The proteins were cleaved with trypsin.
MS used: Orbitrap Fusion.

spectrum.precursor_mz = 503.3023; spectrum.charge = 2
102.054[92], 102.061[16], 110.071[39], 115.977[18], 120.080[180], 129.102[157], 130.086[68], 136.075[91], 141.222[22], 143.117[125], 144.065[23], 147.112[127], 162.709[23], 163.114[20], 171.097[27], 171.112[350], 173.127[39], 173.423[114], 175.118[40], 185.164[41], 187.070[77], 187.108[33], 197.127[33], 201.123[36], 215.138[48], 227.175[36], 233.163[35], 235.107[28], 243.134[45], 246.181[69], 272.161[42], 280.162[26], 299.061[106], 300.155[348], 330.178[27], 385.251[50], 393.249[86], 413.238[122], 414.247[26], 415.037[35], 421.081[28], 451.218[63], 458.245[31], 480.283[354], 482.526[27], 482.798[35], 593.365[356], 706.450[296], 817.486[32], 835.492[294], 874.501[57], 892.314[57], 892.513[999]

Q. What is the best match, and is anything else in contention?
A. IGELISFVK
Reliability: firm, 99%

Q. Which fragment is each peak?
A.
ion	m/z
y(1)	147.112
y(2)	246.181
y(3)	393.249
y(4)	480.283
y(5)	593.365
y(6)	706.450
y(7)	835.492
y(8)	892.513
b(2)	171.112
b(3)	300.155
b(4)	413.238
y(1)-18	129.102
y(1)-17	130.086
y(7)-18	817.486
y(8)-18	874.501
a(2)	143.117
a(3)	272.161
int IS-28	173.127
int GE	187.070
int IS	201.123
int EL-28	215.138
int LI	227.175
int SF	235.107
int EL	243.134
imm E	102.054
imm F	120.080

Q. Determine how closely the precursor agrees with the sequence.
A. The error is -0.6 ppm relative to the theoretical m/z of 503.3026.

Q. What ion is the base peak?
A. That peak, m/z 892.513, is y(8): the last 8 residues (GELISFVK), charge 1+.

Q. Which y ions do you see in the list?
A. y1, y2, y3, y4, y5, y6, y7 and y8.

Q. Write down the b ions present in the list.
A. b2, b3 and b4.